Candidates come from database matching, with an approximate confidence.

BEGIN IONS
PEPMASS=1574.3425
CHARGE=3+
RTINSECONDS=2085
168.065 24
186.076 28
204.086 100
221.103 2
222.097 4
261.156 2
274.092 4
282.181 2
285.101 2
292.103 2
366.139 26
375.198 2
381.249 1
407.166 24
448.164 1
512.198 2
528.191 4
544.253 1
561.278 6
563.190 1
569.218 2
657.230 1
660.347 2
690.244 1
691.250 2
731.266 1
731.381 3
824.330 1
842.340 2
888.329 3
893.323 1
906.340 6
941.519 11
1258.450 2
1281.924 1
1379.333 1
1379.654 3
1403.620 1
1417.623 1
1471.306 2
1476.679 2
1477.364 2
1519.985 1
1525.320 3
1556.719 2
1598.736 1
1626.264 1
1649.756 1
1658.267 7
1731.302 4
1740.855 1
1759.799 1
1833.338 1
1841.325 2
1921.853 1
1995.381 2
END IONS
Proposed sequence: no peptide assigned
Neutral mass: 4720.006 Da

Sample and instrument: enzyme=trypsin. Which fragmentation method? HCD.